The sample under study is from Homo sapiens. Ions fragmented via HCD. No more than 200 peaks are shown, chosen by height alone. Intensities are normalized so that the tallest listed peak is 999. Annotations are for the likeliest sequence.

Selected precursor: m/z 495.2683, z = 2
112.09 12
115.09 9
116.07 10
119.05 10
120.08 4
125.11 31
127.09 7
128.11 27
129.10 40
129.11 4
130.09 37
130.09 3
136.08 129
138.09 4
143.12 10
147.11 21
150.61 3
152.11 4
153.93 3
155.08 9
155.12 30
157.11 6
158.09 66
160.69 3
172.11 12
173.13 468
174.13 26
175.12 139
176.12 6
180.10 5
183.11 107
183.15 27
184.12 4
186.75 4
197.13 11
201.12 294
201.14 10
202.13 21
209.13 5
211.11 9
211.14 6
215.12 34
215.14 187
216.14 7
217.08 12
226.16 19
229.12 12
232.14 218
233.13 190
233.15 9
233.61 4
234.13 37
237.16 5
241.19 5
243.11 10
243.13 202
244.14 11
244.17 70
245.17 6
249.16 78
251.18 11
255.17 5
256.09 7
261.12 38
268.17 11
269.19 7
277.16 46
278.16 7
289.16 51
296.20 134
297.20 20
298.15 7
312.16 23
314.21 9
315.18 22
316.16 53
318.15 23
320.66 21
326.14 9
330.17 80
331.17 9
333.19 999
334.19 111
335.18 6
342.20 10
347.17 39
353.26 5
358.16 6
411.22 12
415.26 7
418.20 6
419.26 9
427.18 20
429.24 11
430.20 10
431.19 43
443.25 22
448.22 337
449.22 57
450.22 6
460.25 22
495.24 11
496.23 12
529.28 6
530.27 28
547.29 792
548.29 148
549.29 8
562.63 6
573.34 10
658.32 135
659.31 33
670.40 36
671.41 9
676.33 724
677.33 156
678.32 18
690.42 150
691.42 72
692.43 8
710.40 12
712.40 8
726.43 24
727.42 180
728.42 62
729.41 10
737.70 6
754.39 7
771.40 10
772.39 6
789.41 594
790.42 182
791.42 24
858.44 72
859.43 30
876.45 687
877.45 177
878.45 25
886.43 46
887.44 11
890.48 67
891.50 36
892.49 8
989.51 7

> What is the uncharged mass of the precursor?
By the relation M = (m/z − 1.00728) × 2, M is 988.522 Da.

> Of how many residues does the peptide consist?
Residues: 9.

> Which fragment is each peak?
112.09,imm(R-NH3)
157.11,y(1)-H2O
158.09,y(1)-NH3
173.13,a(2)
174.13,a(2) isotope
175.12,y(1)
176.12,y(1) isotope
183.11,b(2)-H2O
184.12,b(2)-H2O isotope
201.12,b(2)
202.13,b(2) isotope
211.11,internal EV-H2O
215.12,y(2)-NH3
215.14,internal LE-CO
216.14,internal LE-CO isotope
217.08,internal DT
229.12,internal EV
232.14,y(2)
243.13,internal LE
244.14,internal LE isotope
296.20,b(3)-H2O
297.20,b(3)-H2O isotope
312.16,internal SLE-H2O
314.21,b(3)
315.18,y(3)-H2O
316.16,y(3)-NH3
330.17,internal SLE
331.17,internal SLE isotope
333.19,y(3)
334.19,y(3) isotope
342.20,internal LEV
415.26,a(4)
429.24,internal SLEV
430.20,y(4)-H2O
431.19,y(4)-NH3
443.25,b(4)
448.22,y(4)
449.22,y(4) isotope
450.22,y(4) 2nd isotope
529.28,y(5)-H2O
547.29,y(5)
548.29,y(5) isotope
658.32,y(6)-H2O
676.33,y(6)
677.33,y(6) isotope
771.40,y(7)-H2O
772.39,y(7)-NH3
789.41,y(7)
790.42,y(7) isotope
791.42,y(7) 2nd isotope
858.44,y(8)-H2O
859.43,y(8)-H2O isotope
876.45,y(8)
877.45,y(8) isotope
878.45,y(8) 2nd isotope

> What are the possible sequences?
ISLEVDTGR, almost certain